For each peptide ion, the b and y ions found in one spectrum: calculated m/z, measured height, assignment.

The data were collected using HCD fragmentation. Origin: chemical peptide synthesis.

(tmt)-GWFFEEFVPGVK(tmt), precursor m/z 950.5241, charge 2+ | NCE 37
(287.192,14%)(b1) (376.276,24%)(y1) (473.271,20%)(b2) (475.344,4%)(y2) (532.366,5%)(y3) (620.339,21%)(b3)
(629.418,100%)(y4) (728.487,9%)(y5) (767.408,13%)(b4) (875.555,5%)(y6) (896.450,18%)(b5) (1004.598,3%)(y7)
(1025.493,37%)(b6) (1133.640,3%)(y8) (1172.561,34%)(b7) (1271.630,21%)(b8) (1280.709,2%)(y9) (1425.704,1%)(b10)
(1427.777,2%)(y10) (1524.772,1%)(b11)

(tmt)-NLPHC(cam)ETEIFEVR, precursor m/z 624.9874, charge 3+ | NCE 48
(175.119,20%)(y1) (274.187,21%)(y2) (344.213,77%)(b1) (346.208,8%)(b4^2) (403.230,3%)(y3) (426.223,3%)(b5^2)
(457.297,100%)(b2) (490.745,3%)(b6^2) (541.269,1%)(b7^2) (550.298,4%)(y4) (554.350,7%)(b3) (691.409,6%)(b4)
(792.425,2%)(y6) (893.473,3%)(y7) (1022.515,2%)(y8) (1182.546,2%)(y9)

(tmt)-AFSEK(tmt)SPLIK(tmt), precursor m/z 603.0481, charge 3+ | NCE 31
(301.207,29%)(b1) (376.276,57%)(y1) (448.276,21%)(b2) (489.360,37%)(y2) (511.308,41%)(b5^2) (535.308,8%)(b3)
(554.824,100%)(b6^2) (572.397,51%)(y6^2) (636.918,14%)(y7^2) (659.892,60%)(b8^2) (664.350,28%)(b4) (680.434,31%)(y8^2)
(699.497,78%)(y4) (716.434,57%)(b9^2) (753.968,59%)(y9^2) (786.529,32%)(y5) (1108.640,6%)(b6)

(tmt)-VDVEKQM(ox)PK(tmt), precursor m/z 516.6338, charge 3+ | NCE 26
(237.168,8%)(y2^2) (310.686,6%)(y3^2) (374.715,13%)(y4^2) (376.276,25%)(y1) (400.739,2%)(b5^2) (438.762,7%)(y5^2)
(444.266,11%)(b2) (464.769,15%)(b6^2) (473.328,100%)(y2) (538.286,48%)(b7^2) (543.334,6%)(b3) (552.818,7%)(y7^2)
(620.364,16%)(y3) (672.377,20%)(b4) (748.422,3%)(y4) (800.472,23%)(b5) (928.530,3%)(b6)

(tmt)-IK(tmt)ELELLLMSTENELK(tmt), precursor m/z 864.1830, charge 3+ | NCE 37
(343.254,16%)(b1) (350.760,1%)(b2^2) (376.276,28%)(y1) (415.281,9%)(b3^2) (471.823,5%)(b4^2) (489.360,18%)(y2)
(536.344,62%)(b5^2) (592.886,83%)(b6^2) (618.402,8%)(y3) (649.428,100%)(b7^2) (700.512,2%)(b2) (705.970,46%)(b8^2)
(732.445,28%)(y4) (771.491,8%)(b9^2) (815.007,4%)(b10^2) (829.555,2%)(b3) (861.488,11%)(y5) (942.639,2%)(b4)
(962.536,10%)(y6) (1049.568,21%)(y7) (1051.595,3%)(b14^2) (1071.681,10%)(b5) (1180.608,15%)(y8) (1184.766,9%)(b6)
(1293.692,7%)(y9) (1297.849,9%)(b7) (1406.776,2%)(y10) (1410.934,5%)(b8)

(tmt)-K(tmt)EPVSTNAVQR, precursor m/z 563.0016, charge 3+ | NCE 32
(175.119,50%)(y1) (358.739,100%)(b2^2) (456.800,25%)(b4^2) (607.861,25%)(b7^2) (643.379,75%)(b8^2) (692.914,25%)(b9^2)
(775.406,25%)(y7) (971.527,50%)(y9)

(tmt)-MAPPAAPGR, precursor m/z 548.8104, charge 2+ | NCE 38
(175.119,47%)(y1) (284.664,3%)(y6^2) (329.193,23%)(y3) (361.211,79%)(b1) (400.230,8%)(y4) (432.248,100%)(b2)
(471.267,4%)(y5) (529.301,9%)(b3) (568.320,19%)(y6) (665.373,86%)(y7) (697.390,29%)(b5) (736.410,48%)(y8)
(768.428,35%)(b6) (922.502,7%)(b8)

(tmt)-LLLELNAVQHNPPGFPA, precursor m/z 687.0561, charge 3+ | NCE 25
(187.108,80%)(y2) (334.176,2%)(y3) (488.250,2%)(y5) (569.422,1%)(b3) (585.303,5%)(y6) (680.911,5%)(b10^2)
(698.465,4%)(b4) (737.933,40%)(b11^2) (786.459,9%)(b12^2) (811.549,3%)(b5) (863.496,23%)(b14^2) (937.030,100%)(b15^2)
(964.464,1%)(y9) (996.629,2%)(b7) (1095.698,2%)(b8) (1223.756,2%)(b9) (1360.815,2%)(b10) (1474.858,8%)(b11)

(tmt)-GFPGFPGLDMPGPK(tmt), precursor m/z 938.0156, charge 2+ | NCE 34
(287.192,22%)(b1) (376.276,9%)(y1) (434.260,83%)(b2) (473.328,28%)(y2) (530.350,13%)(y3) (531.313,2%)(b3)
(570.818,13%)(y9^2) (588.334,17%)(b4) (627.403,100%)(y4) (644.352,2%)(y10^2) (721.389,12%)(y12^2) (735.403,49%)(b5)
(758.443,55%)(y5) (794.923,4%)(y13^2) (873.470,9%)(y6) (889.477,3%)(b7) (986.554,2%)(y7) (1002.561,4%)(b8)
(1043.576,3%)(y8) (1117.588,30%)(b9) (1140.628,29%)(y9) (1248.628,10%)(b10) (1287.697,2%)(y10) (1344.718,2%)(y11)
(1402.703,2%)(b12) (1441.771,10%)(y12)

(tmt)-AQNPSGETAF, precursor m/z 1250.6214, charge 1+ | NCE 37
(166.086,1%)(y1) (237.123,1%)(y2) (301.207,59%)(b1) (429.266,84%)(b2) (543.309,100%)(b3) (640.362,12%)(b4)
(708.320,7%)(y7) (727.394,16%)(b5) (784.415,15%)(b6) (913.458,29%)(b7) (1014.505,13%)(b8) (1085.542,4%)(b9)

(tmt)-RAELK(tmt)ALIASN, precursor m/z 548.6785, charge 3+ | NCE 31
(133.061,100%)(y1) (220.093,90%)(y2) (291.130,20%)(y3) (293.679,20%)(b3^2) (528.850,10%)(b5^2) (564.369,30%)(b6^2)
(620.911,80%)(b7^2) (677.453,80%)(b8^2) (712.971,90%)(b9^2) (756.487,40%)(b10^2)

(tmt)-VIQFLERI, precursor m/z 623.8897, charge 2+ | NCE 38
(132.102,7%)(y1) (288.203,53%)(y2) (329.239,99%)(b1) (417.246,9%)(y3) (442.323,52%)(b2) (530.330,8%)(y4)
(558.342,44%)(b7^2) (570.381,100%)(b3) (677.398,14%)(y5) (717.450,100%)(b4) (805.457,47%)(y6) (830.534,46%)(b5)
(918.541,65%)(y7) (959.576,37%)(b6)

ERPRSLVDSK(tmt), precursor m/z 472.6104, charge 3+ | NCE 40
(270.156,10%)(b4^2) (286.151,29%)(b2) (376.276,100%)(y1) (463.308,84%)(y2) (477.262,45%)(b8^2) (565.840,33%)(y8^2)
(578.335,66%)(y3) (677.403,16%)(y4) (790.487,8%)(y5)

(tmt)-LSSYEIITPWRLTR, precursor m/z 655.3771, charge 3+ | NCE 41
(175.119,44%)(y1) (276.167,6%)(y2) (343.254,17%)(b1) (389.251,9%)(y3) (414.746,13%)(y6^2) (430.286,10%)(b2)
(465.269,4%)(y7^2) (517.318,29%)(b3) (521.811,4%)(y8^2) (578.353,16%)(y9^2) (642.875,2%)(y10^2) (680.382,34%)(b4)
(724.406,2%)(y11^2) (731.431,1%)(y5) (767.922,5%)(y12^2) (788.440,4%)(b11^2) (809.424,100%)(b5) (811.438,52%)(y13^2)
(828.484,11%)(y6) (844.982,1%)(b12^2) (895.506,7%)(b13^2) (922.508,30%)(b6) (929.532,6%)(y7) (1035.592,5%)(b7)
(1042.616,4%)(y8) (1155.700,2%)(y9)